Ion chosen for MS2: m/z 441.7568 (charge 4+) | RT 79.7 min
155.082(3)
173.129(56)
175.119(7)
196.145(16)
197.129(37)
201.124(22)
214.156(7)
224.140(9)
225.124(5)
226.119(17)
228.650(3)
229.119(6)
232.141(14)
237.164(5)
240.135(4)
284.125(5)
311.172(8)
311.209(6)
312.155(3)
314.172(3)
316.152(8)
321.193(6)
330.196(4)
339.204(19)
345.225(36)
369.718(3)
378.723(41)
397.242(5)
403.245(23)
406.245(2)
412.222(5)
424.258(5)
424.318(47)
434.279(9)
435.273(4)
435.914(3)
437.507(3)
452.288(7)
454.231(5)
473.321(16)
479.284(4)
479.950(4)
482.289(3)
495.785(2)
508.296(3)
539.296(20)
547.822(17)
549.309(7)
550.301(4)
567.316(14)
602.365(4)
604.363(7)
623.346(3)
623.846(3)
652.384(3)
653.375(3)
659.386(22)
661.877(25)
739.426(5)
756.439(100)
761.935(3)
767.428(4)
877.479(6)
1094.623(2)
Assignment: (-17.03)-QLSLDINKLPGEKLGR
Confidence in the match: near certain
Not ruled out: nothing close
Theoretical neutral mass: 1762.9941 Da | Bonds covered: 9 of 15 | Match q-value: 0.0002 | Neutral mass: 1762.998 Da | Stretches of unproven order: Q1-L2, L4-L9
Peak identities:
int PG: 155.082
int LS-28: 173.129
y1: 175.119
a2: 197.129
int LS: 201.124
b2: 225.124
y4-17^2: 228.650
int LD: 229.119
y2: 232.141
y4^2: 237.164
int PGE: 284.125
b3: 312.155
int SLD: 316.152
y6-18^2: 321.193
y6^2: 330.196
y3: 345.225
y7-18^2: 369.718
y7^2: 378.723
int PGEK: 412.222
y4: 473.321
b9-18^2: 495.785
y10-17^2: 547.822
y5: 602.365
y11-17^2: 604.363
y6: 659.386
y12-17^2: 661.877
y7: 756.439
y14-17^2: 761.935
b8-18: 877.479

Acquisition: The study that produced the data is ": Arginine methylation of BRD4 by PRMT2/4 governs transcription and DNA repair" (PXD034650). The sample is from Homo sapiens. Sample details: strain: HEK293T; material: Myc-BRD4 immunoprecipitate gel band; genotype: overexpression of Myc-BRD4. Protein cleavage by trypsin. Instrument: Orbitrap Fusion Lumos; fragmentation: HCD.